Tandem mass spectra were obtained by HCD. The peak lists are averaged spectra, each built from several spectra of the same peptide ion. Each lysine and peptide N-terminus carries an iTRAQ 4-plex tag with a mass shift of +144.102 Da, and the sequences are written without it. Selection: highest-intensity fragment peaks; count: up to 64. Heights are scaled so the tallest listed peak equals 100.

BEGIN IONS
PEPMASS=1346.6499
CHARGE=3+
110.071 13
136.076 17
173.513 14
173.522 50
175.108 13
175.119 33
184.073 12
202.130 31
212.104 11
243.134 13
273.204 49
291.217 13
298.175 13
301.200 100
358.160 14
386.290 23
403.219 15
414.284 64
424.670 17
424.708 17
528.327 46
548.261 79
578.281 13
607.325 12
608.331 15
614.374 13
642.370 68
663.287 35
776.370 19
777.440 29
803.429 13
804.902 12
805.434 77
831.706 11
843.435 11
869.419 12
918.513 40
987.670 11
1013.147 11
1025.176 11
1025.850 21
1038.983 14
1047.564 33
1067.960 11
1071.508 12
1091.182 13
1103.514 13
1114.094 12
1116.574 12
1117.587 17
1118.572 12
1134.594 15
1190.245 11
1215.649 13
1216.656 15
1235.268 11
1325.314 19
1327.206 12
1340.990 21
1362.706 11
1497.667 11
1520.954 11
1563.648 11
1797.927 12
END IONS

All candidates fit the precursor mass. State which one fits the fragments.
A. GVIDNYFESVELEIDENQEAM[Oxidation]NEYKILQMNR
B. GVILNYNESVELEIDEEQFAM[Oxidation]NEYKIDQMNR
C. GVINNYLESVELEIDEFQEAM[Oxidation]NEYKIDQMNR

C. Looking at matched b and y ions, we get 5 for A, 13 for B and 16 for C.

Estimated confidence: 0.99
Annotated peaks: 301.200 b2; 548.261 y4; 805.434 b6; 642.370 b5; 414.284 b3; 273.204 a2; 528.327 b4; 918.513 b7; 663.287 y5; 175.119 y1; 1047.564 b8; 202.130 b1; 777.440 a6; 386.290 a3; 1325.314 precursor-CH4SO^3; 776.370 y6; 136.076 imm(Y); 1134.594 b9; 1216.656 b10-H2O 13C; 1038.983 y15^2; 358.160 internal EID; 614.374 a5; 1103.514 y16^2; 1215.649 b10-H2O; 243.134 internal LE; 1071.508 y16-CH4SO^2; 1116.574 b9-H2O; 1362.706 b11